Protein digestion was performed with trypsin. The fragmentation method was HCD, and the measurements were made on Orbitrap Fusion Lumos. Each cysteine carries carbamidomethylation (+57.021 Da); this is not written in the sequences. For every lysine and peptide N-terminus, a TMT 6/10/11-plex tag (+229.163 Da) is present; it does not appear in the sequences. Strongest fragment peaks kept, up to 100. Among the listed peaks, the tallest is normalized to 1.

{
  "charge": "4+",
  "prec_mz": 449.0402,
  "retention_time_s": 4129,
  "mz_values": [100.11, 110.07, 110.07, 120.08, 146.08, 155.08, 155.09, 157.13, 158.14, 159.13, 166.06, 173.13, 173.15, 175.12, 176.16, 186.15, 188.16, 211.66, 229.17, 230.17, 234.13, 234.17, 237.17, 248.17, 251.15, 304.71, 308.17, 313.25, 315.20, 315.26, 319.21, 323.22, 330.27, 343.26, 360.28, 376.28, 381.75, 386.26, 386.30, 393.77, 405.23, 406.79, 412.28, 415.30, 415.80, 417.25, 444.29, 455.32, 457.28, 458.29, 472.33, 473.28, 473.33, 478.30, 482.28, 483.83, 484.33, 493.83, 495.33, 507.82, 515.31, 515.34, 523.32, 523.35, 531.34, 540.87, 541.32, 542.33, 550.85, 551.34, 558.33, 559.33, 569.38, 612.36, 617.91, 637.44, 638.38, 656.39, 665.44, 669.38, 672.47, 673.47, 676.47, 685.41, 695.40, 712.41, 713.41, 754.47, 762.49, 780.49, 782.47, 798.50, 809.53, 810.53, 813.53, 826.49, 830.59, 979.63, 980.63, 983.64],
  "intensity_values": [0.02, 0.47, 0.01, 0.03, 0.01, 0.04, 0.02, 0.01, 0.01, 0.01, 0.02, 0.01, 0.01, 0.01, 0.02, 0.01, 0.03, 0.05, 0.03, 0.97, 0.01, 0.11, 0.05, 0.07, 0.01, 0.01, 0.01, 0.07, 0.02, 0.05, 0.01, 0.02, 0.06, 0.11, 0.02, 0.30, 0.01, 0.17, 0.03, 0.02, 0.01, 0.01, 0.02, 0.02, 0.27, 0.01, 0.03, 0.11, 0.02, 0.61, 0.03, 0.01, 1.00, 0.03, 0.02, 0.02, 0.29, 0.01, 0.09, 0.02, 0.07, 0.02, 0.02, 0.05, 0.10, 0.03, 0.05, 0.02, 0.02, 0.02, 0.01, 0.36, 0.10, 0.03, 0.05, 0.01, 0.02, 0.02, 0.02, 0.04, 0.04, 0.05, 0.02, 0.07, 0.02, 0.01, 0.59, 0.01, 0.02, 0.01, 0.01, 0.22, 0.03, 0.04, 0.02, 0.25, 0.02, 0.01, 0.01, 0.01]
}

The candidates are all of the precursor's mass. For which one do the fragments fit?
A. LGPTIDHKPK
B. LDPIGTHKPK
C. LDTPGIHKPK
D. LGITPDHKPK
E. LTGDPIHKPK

Option: C; peptide: LDTPGIHKPK.

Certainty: 99%
Interpreted peaks: immonium H 110.07; internal PG 155.08; whole tag 230.17; y2²⁺ 237.17; internal IH 251.15; internal GIH 308.17; a1 315.26; y4³⁺ 323.22; b1 343.26; y1 376.28; internal PGIH 405.23; y7³⁺ 412.28; y3²⁺ 415.80; y2-H2O 455.32; b2 458.29; b7-H2O²⁺ 473.28; y2 473.33; b7²⁺ 482.28; y4²⁺ 484.33; internal HK 495.33; a3 531.34; y5²⁺ 540.87; b3-H2O 541.32; b3 559.33; y6²⁺ 569.38; y7²⁺ 617.91; b4-H2O 638.38; b4 656.39; internal GIHK 665.44; a5 685.41; b5-H2O 695.40; b5 713.41; internal PGIHK 762.49; a6 798.50; b6 826.49; y3 830.59